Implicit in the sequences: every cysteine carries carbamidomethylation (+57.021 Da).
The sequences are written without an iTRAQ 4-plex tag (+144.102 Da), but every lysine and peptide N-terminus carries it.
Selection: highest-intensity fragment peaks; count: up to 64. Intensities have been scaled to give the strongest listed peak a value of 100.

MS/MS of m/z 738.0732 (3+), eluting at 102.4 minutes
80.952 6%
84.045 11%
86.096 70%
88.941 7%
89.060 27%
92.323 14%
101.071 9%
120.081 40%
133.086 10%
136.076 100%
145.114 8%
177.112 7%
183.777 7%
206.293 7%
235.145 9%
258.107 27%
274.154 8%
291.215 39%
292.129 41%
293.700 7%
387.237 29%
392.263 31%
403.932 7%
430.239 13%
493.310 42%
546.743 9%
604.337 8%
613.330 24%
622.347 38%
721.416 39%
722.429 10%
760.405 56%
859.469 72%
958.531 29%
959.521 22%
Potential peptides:
- ELPEFVVYQEIVETTK (prob. 99%)
Calculated monoisotopic mass: 2211.1918 Da
Precursor error: +2.7 ppm
Matched intensity: 81%
Bond coverage: 11 of 15
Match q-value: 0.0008
Order not shown by the fragments: P3-E4, Y8-I11
Fragment annotation:
291.22	y1
392.26	y2
493.31	y3
622.35	y4
721.42	y5
274.15	b1
387.24	b2
613.33	b4
760.41	b5
859.47	b6
958.53	b7
604.34	y4-H2O
258.11	int QE
292.13	int YQ
84.05	imm(E-H2O)
86.10	imm(L/I)
101.07	imm(Q)
120.08	imm(F)
136.08	imm(Y)

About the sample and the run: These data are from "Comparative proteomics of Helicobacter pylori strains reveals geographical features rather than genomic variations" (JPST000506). Recorded for this sample: organism: Helicobacter pylori. Protease used: trypsin.